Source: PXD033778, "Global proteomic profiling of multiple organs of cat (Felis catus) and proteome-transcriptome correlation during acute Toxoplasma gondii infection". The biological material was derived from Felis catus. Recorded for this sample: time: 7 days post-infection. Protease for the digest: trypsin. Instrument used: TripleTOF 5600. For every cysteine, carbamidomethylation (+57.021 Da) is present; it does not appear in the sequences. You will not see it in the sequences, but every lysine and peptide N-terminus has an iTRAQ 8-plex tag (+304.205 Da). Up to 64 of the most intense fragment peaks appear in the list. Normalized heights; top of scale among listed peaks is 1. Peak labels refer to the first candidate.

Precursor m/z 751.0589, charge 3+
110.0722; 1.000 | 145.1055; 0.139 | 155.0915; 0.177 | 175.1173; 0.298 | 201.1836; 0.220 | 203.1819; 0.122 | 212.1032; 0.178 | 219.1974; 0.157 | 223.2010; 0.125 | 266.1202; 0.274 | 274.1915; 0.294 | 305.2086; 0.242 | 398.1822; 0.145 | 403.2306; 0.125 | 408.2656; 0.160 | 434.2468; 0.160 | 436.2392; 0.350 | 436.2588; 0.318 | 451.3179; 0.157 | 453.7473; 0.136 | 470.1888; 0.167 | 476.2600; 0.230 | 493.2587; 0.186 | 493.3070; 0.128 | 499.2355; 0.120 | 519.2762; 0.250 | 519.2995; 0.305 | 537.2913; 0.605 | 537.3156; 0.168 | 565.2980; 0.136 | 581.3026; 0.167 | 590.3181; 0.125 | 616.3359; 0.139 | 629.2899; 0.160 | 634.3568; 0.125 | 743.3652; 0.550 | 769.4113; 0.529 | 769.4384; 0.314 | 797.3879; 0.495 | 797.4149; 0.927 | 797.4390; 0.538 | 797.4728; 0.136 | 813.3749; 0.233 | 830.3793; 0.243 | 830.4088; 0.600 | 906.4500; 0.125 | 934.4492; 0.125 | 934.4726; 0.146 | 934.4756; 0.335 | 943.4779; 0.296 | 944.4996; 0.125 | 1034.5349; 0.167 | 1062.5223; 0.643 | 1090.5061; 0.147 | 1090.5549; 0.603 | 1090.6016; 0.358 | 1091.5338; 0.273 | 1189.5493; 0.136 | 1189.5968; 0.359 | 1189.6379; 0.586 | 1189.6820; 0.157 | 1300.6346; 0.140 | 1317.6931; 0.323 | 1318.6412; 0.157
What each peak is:
- 175.1173: y(1)
- 274.1915: y(2)
- 403.2306: y(3)
- 743.3652: y(6)
- 830.4088: y(7)
- 943.4779: y(8)
- 1090.5549: y(9)
- 1189.6379: y(10)
- 1317.6931: y(11)
- 436.2588: b(1)
- 537.2913: b(2)
- 634.3568: b(3)
- 797.4149: b(4)
- 934.4756: b(5)
- 1062.5223: b(6)
- 581.3026: b(7)^2
- 629.2899: y(5)-NH3
- 813.3749: y(7)-NH3
- 1300.6346: y(11)-NH3
- 519.2995: b(2)-H2O
- 616.3359: b(3)-H2O
- 408.2656: a(1)
- 1034.5349: a(6)
- 212.1032: internal-PN
- 398.1822: internal-PYH
- 470.1888: internal-PNEE
- 110.0722: H immonium
ID: MTPYHQVFLSPNEEVR
Probability: 90%
Molecular formula: C94[13C]7H155N26[15N]O29S; Theoretical neutral mass: 2250.1410 Da; Cleavages seen: 13 of 15; From protein: WDFY family member 4 (WDFY4, A0ABI7WG71); Residues: 2088-2103; Precursor neutral mass: 2250.155 Da; Order not shown by the fragments: P11-E13